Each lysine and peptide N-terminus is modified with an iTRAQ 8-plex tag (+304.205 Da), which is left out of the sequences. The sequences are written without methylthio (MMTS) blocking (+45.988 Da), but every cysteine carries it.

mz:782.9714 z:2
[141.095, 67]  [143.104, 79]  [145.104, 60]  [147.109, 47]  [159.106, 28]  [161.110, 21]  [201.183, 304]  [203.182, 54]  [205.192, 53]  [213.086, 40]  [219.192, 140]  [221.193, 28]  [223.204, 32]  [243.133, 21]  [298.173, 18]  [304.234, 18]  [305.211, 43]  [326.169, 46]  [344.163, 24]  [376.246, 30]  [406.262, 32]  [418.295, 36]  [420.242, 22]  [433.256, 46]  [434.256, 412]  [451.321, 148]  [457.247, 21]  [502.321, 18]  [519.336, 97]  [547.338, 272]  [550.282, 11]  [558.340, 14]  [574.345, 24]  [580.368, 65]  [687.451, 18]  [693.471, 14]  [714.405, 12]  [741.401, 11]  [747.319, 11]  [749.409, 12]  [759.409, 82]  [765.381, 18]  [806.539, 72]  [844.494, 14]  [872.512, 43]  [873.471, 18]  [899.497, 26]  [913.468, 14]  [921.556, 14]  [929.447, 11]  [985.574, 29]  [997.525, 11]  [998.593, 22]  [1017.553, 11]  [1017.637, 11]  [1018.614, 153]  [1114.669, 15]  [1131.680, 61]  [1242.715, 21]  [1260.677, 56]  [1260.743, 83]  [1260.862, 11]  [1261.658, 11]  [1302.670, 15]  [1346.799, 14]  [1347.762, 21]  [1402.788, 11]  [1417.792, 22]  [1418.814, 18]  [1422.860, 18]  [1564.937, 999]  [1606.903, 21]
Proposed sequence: EIPDLLEK (very high, 99%)
Modified residues: only the fixed ones
Theoretical neutral mass: 1563.9333 Da
Precursor mass error: -3.2 ppm
Explained intensity: 59%
Order taken from the database: none
Identified fragments: 451.32 is y1, 580.37 is y2, 806.54 is y4, 921.56 is y5, 1018.61 is y6, 1131.68 is y7, 434.26 is b1, 547.34 is b2, 759.41 is b4, 872.51 is b5, 985.57 is b6, 1114.67 is y7-NH3, 741.40 is b4-H2O, 406.26 is a1, 519.34 is a2, 1564.94 is parent, 326.17 is int IPD, 305.21 is cleaved tag

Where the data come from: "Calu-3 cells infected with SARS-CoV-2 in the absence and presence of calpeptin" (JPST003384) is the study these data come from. The biological material was derived from Homo sapiens. Sample details: strain: Calu-3; material: cells. Protease: trypsin. Instrument used: TripleTOF 5600.